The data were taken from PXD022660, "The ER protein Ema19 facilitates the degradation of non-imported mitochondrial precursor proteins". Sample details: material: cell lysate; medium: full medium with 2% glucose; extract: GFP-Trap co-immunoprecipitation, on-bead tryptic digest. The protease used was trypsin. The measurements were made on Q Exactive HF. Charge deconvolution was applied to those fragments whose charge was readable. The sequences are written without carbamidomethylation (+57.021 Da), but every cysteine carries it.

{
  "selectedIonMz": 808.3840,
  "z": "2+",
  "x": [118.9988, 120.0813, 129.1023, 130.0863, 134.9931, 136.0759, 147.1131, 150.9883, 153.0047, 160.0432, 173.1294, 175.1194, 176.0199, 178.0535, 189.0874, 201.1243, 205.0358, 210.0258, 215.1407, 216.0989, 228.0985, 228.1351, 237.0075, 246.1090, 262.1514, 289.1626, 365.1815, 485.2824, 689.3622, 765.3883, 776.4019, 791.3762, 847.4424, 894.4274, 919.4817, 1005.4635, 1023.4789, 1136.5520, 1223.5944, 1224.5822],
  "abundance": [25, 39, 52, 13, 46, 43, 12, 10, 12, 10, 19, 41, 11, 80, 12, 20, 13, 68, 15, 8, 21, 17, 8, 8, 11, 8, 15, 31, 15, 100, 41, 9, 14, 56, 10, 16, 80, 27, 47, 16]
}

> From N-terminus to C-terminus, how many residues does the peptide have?
Length: 15 residues.

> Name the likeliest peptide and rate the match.
TSGFSLEEPTSFASR [99%]

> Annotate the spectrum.
120.0813  F immonium
173.1294  internal SL-CO
175.1194  y1
189.0874  b2
201.1243  internal SL
228.0985  b3-H2O
246.1090  b3
262.1514  y2
765.3883  y7
894.4274  y8
1005.4635  y9-H2O
1023.4789  y9
1136.5520  y10
1223.5944  y11

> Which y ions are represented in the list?
y1, y2, y7, y8, y9, y10 and y11.